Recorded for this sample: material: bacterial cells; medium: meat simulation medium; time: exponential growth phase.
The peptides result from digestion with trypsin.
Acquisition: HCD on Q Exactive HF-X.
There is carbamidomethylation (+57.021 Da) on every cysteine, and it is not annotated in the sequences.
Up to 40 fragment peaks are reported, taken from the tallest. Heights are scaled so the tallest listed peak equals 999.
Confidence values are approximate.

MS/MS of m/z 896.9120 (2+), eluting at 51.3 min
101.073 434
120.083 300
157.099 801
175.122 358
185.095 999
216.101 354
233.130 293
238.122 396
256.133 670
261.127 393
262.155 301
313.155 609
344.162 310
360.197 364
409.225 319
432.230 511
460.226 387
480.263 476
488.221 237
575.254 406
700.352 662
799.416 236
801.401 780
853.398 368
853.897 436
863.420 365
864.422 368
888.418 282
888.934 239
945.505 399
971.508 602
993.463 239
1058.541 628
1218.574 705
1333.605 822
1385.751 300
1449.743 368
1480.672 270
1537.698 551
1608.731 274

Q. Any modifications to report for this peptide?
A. Modifications to report: none.

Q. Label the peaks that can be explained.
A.
ion	m/z
y1	175.122
y2	262.155
y3	409.225
y4	480.263
y6	700.352
y7	801.401
y9	971.508
y10	1058.541
y11	1218.574
y12	1333.605
y13	1480.672
y14	1537.698
y15	1608.731
y16++	853.398
b2	185.095
b3	256.133
b4	313.155
b5	460.226
b6	575.254
b3-H2O	238.122
a2	157.099
a5	432.230
internal PAGFD	488.221
imm. F	120.083
y16++ M+1	853.897

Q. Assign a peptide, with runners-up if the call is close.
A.
1) SPAGFDCSGLTGYAFSR, confident

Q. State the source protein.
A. Secreted cell wall DL-endopeptidase (CKN69_04625, A0A2R8A3L5, Carnobacterium divergens), residues 302 to 318; the same sequence is also encoded elsewhere (other genes: 1).

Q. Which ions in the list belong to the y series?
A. y1, y2, y3, y4, y6, y7, y9, y10, y11, y12, y13, y14, y15 and y16.